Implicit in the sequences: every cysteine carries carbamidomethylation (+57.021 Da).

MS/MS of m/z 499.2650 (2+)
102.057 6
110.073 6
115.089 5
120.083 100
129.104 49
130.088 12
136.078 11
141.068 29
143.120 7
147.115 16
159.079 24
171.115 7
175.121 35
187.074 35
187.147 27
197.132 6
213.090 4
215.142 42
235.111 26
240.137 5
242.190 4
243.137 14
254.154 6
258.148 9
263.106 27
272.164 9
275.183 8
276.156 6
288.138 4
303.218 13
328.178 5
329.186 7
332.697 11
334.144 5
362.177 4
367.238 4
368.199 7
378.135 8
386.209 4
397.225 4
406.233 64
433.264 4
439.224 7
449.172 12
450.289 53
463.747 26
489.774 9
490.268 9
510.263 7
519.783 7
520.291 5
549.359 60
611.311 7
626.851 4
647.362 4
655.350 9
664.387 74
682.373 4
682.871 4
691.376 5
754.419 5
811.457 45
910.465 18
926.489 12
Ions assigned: Imm-F at 120.083, y5+ at 664.387, y6++ at 406.233, y4+ at 549.359, y3+ at 450.289, y6+ at 811.457, y1+ at 175.121, b2+ at 187.074, internal-DF at 263.106, y7++ at 463.747, internal-DF-CO at 235.111, a2+ at 159.079, y2+ at 303.218, b4+ at 449.172, y7+ at 926.489, y5++ at 332.697, internal-DFD at 378.135, y4++ at 275.183, b3+ at 334.144, y5-NH3+ at 647.362, y3-NH3+ at 433.264, y6-H2O++ at 397.225, internal-FDV at 362.177
Candidates:
1. ADFDVFKR, 99%
Modifications: none
Formula: C46H68N12O13
Bond coverage: 7 of 7
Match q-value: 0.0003
Source protein: Cell division protein FtsZ (ftsZ, A0AAW8R9A9)
Position in protein: 390-397
Organism: Carnobacterium divergens
Neutral mass: 996.515 Da
Another precursor seems to contribute: IETLKGEITAYEK, charge 3, m/z 498.95; its peaks: y1+ at 147.115, b2+ at 243.137, y3+ at 439.224, y4+ at 510.263, y5+ at 611.311, y8+ at 910.465

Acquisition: The sample: material: bacterial cells; medium: meat simulation medium; time: exponential growth phase. The digest was prepared with trypsin. For these measurements the instrument was Q Exactive HF-X and fragmentation was done by HCD.